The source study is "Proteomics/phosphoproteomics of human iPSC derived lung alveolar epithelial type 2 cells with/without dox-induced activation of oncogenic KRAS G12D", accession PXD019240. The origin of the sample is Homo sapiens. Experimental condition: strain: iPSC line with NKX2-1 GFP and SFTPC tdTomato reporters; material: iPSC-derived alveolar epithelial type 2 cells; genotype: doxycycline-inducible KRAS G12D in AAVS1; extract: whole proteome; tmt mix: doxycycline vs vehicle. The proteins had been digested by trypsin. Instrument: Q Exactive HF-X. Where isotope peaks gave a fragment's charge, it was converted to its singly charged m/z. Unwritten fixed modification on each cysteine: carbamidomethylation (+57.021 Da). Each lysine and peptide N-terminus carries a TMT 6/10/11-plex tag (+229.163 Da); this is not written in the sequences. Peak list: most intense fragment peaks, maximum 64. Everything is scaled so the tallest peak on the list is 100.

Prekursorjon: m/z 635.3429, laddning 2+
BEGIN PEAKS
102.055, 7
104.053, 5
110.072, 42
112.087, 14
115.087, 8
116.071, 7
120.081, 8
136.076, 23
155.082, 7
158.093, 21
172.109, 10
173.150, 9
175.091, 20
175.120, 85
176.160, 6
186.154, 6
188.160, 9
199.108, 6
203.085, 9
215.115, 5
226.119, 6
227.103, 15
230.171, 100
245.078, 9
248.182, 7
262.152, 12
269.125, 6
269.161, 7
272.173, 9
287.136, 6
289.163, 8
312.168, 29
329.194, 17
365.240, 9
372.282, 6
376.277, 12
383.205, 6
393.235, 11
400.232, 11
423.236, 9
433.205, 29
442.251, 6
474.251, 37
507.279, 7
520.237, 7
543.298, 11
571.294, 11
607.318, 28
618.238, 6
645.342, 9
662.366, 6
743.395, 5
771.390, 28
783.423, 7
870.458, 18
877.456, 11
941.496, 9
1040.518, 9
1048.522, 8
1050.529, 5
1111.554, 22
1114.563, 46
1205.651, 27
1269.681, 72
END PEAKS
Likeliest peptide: YNTYVAPGR
Est. probability: 99%
Monoisotopic mass: 1268.6716 Da
Share of listed intensity explained: 49%
Bond coverage: 7 of 8
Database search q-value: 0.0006
Precursor neutral mass: 1268.671 Da
Order taken from the database: P7-G8
Peak labels: 112.09 imm R-NH3, 136.08 imm Y, 158.09 y1-NH3, 175.12 y1, 215.12 y2-NH3, 226.12 APG internal, 230.17 intact tag, 312.17 y3-NH3, 329.19 y3, 365.24 a1, 383.21 y4-NH3, 393.24 b1, 400.23 y4, 507.28 b2, 645.34 y6-NH3, 662.37 y6, 743.40 a4, 771.39 b4, 870.46 b5, 877.46 y8, 941.50 b6, 1269.68 parent